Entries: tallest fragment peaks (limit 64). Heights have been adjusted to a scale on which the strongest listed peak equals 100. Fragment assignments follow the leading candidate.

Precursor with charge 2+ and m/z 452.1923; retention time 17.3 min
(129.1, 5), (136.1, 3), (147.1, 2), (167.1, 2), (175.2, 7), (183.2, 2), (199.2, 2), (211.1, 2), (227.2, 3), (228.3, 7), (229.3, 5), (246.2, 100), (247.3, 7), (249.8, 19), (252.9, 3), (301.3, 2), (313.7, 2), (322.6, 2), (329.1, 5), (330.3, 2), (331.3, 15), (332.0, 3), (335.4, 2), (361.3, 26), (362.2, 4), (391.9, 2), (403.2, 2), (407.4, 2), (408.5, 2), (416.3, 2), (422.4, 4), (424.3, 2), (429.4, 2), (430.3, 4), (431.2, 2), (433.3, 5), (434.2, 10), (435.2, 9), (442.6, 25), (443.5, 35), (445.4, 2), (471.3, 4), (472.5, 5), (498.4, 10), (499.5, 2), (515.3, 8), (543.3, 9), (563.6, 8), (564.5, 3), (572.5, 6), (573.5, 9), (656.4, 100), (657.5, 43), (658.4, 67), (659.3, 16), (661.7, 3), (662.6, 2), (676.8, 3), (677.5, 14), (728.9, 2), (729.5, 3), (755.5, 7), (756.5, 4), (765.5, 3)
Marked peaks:
* 175.2 = y1 +R
* 246.2 = y2 +A
* 361.3 = y3 +D
* 498.4 = y4 +H
* 249.8 = y4++
* 331.3 = y5++ +Y
* 543.3 = b4
* 658.4 = b5 +D
* 228.3 = y2-H2O
* 443.5 = precursor-H2O++
* 136.1 = immonium Y
* 362.2 = y3 13C
* 499.5 = y4 13C
* 659.3 = b5 13C
Candidate sequences:
- (-17.03)-QMYHDAR: good
Mods: cyclisation to pyroglutamate on the N-terminus
Precursor error: -0.5 ppm
Cleavages seen: 5 of 6
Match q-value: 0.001
Order not shown by the fragments: Q1-M2

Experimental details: Species: Magallana gigas. Recorded for this sample: material: gill mitochondria. The peptides result from digestion with trypsin. Dissociation method: CID. Fragments were measured at unit resolution, so match them within 0.5 m/z.